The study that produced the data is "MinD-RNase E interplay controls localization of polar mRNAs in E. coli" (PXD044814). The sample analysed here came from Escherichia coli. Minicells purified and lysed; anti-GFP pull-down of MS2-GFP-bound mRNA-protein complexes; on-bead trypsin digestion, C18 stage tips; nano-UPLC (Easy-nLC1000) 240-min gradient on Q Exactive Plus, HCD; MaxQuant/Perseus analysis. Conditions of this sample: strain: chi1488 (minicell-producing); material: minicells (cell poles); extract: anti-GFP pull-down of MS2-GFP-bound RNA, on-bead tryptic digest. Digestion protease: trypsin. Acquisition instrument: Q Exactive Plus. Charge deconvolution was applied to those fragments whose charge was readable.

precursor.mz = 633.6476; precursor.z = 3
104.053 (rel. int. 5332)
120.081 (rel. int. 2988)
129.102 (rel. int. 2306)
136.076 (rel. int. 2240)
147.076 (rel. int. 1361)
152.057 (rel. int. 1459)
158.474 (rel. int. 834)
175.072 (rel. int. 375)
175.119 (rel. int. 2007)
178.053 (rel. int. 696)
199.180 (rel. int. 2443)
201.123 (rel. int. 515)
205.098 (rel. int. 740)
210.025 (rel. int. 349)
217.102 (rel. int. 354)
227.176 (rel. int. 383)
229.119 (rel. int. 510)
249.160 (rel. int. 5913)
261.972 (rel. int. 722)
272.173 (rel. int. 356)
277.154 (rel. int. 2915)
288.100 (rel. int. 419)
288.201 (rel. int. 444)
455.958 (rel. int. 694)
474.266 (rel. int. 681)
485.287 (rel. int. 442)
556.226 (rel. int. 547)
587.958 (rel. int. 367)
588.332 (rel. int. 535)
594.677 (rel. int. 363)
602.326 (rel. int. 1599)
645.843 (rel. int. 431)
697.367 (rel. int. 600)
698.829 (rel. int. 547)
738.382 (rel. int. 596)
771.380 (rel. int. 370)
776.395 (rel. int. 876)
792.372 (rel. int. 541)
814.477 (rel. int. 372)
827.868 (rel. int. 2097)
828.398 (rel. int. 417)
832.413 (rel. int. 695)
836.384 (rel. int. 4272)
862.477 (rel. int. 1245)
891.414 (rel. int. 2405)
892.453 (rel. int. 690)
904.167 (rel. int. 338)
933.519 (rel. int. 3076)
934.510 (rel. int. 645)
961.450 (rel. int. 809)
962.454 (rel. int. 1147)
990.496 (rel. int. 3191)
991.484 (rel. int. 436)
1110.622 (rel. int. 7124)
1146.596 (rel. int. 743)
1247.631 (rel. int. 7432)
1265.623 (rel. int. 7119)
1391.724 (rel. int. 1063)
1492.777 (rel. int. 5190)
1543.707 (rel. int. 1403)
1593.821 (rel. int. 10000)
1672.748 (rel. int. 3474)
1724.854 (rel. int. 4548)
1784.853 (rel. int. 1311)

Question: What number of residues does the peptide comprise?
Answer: Peptide length = 17 residues.

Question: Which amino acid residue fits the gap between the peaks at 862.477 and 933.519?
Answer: The residue matching the gap of 71.042 is alanine (A), residue mass 71.037.

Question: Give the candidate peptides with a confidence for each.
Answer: {"SSMTTTDNKAFLNELAR": "very high, 99%"}

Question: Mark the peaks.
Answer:
1593.821 y14
104.053 imm. M
1492.777 y13
1724.854 y15
933.519 y8
120.081 imm. F
175.119 y1
602.326 y5
147.076 a2
862.477 y7
1391.724 y12
738.382 y13-17^2
588.332 y10^2
645.843 y11^2
288.100 b3-18
175.072 b2